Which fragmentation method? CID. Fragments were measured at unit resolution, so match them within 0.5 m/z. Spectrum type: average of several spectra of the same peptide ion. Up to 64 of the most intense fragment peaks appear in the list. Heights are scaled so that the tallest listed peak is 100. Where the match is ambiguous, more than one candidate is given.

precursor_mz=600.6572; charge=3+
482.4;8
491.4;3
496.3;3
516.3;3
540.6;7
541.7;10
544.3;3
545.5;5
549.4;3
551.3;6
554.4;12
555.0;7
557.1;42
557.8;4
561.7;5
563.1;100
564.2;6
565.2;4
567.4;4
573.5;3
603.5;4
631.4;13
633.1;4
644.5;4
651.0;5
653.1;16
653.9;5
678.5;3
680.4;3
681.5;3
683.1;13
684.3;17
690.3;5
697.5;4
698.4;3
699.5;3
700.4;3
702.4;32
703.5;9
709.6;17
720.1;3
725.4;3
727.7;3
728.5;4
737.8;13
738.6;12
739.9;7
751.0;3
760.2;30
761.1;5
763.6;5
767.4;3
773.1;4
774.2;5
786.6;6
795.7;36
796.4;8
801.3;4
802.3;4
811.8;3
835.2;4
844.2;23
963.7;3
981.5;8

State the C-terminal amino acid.
Lysine, symbol K.

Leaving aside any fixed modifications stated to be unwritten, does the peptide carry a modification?
Reportable modification: yes; oxidation on M15.

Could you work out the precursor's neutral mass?
By the relation M = (m/z − 1.00728) × 3, M is 1798.950 Da.

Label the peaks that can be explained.
544.3 (y4), 631.4 (y5), 702.4 (y6), 653.1 (y12^2), 709.6 (y13^2), 760.2 (y14^2), 795.7 (y15^2), 844.2 (y16^2), 563.1 (y16^3), 496.3 (b5), 684.3 (y6-18), 703.5 (y6 M+1)

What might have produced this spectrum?
IPATLVTDSTVASIM(+15.99)HK 99%